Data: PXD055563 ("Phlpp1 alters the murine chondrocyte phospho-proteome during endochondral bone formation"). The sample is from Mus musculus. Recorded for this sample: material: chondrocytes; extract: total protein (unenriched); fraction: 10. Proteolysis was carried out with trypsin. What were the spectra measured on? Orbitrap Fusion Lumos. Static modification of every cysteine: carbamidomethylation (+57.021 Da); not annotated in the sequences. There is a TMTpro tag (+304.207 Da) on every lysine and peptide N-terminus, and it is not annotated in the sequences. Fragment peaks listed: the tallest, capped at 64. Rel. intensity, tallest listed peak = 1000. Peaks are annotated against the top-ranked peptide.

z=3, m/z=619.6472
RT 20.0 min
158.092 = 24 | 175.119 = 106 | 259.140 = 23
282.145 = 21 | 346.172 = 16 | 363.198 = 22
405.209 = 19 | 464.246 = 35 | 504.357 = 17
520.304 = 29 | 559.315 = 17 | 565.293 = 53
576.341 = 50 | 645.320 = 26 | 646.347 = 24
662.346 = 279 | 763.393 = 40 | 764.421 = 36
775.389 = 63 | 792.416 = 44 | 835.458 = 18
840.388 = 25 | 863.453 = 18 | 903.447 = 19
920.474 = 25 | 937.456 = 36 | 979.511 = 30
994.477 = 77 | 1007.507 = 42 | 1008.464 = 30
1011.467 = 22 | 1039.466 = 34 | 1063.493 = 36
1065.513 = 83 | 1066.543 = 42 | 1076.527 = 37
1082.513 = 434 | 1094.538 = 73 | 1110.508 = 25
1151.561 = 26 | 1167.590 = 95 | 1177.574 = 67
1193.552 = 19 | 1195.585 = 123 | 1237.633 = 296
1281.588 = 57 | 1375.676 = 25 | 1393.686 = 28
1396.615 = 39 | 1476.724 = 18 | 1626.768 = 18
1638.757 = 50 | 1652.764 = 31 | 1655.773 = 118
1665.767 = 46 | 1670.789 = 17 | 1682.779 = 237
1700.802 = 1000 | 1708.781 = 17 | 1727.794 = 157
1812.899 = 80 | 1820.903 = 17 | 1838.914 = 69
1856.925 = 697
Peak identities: parent 1856.925, y6 662.346, b9 1195.585, y1 175.119, a9 1167.590, y11 1065.513, y10 994.477, b8 1094.538, b9-H2O 1177.574, b4-NH3 775.389, y13 1281.588, y5 565.293, b2 576.341, b4 792.416, b7 1007.507, a8 1066.543, y7 763.393, y14 1396.615, b8-H2O 1076.527, a4 764.421, y9 937.456, y4 464.246, a7 979.511, b11 1393.686, y6-NH3 645.320, b11-H2O 1375.676, b6 920.474, y1-NH3 158.092, b3-NH3 646.347, y2-NH3 259.140, y3 363.198, b6-NH3 903.447, b5 863.453, a5 835.458, b12-H2O 1476.724, b2-NH3 559.315, y3-NH3 346.172
Candidate peptides:
  RDSEAGSSTPTTSTR: 0.99
Modifications: only the fixed ones; Mass error: +0.1 ppm; Backbone bonds with an ion: 12 of 14; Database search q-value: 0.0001; Organism: Mus musculus; Precursor neutral mass: 1855.920 Da; Stretches of unproven order: S3-E4, S13-T14